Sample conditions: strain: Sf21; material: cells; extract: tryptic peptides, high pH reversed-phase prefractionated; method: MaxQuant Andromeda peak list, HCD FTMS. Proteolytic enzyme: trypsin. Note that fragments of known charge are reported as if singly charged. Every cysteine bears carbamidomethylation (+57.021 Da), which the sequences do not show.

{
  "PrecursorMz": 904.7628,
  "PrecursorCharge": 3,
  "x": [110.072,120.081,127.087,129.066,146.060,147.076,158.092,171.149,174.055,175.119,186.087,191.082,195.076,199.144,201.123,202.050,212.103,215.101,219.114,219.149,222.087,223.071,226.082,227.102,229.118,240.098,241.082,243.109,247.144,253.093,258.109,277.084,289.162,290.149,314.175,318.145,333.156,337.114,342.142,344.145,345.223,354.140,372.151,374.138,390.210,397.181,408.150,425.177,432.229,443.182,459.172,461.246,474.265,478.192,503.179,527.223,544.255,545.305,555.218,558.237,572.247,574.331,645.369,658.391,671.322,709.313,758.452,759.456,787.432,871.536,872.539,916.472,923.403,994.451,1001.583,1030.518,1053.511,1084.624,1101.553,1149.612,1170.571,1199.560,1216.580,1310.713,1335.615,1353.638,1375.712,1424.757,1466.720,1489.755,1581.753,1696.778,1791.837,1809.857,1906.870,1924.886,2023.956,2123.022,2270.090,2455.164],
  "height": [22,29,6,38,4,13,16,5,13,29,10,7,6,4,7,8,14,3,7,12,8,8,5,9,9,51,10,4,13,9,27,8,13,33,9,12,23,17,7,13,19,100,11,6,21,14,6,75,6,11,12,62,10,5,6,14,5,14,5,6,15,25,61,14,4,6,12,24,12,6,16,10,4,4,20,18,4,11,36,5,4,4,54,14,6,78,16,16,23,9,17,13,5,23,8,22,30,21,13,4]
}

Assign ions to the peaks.
175.119 = y1+ +R; 345.223 = y3+ +AV; 474.265 = y4+ +E; 545.305 = y5+ +A; 658.391 = y6+ +L; 787.432 = y7+ +E; 916.472 = y8+ +E; 1030.518 = y9+ +N; 1101.553 = y10+ +A; 1216.580 = y11+ +D; 1353.638 = y12+ +H; 1466.720 = y13+ +L; 1581.753 = y14+ +D; 1696.778 = y15+ +D; 1809.857 = y16+ +L; 1924.886 = y17+ +D; 2023.956 = y18+ +V; 2123.022 = y19+ +V; 2270.090 = y20+ +F; 2455.164 = y22+ +NA; 258.109 = b2+ +EQ; 372.151 = b3+ +N; 158.092 = y1-NH3+; 1199.560 = y11-NH3+; 1791.837 = y16-H2O+; 1906.870 = y17-H2O+; 1053.511 = y19-NH3++; 240.098 = b2-H2O+; 241.082 = b2-NH3+; 354.140 = b3-H2O+; 425.177 = b4-H2O+; 572.247 = b5-H2O+; 171.149 = int VV-CO; 186.087 = int NA; 199.144 = int VV; 201.123 = int DL-CO; 215.101 = int VD; 219.114 = int AF; 219.149 = int FV-CO; 229.118 = int DL; 243.109 = int QN; 247.144 = int FV; 253.093 = int HD; 333.156 = int NAF; 344.145 = int DLD; 459.172 = int DLDD; 110.072 = imm H; 120.081 = imm F

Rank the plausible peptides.
EQNAFVVDLDDLHDANEELAEAVR 99%

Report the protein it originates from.
DNA replication licensing factor MCM7 (LOC118262492, A0A2H1V398, Spodoptera frugiperda), residues 44 to 67.

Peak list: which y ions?
y1, y3, y4, y5, y6, y7, y8, y9, y10, y11, y12, y13, y14, y15, y16, y17, y18, y19, y20 and y22.

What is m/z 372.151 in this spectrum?
The signal at m/z 372.151 corresponds to b3+, namely the first 3 residues (EQN), charge 1+.

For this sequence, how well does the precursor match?
The expected m/z is 904.7631, making the error -0.3 ppm.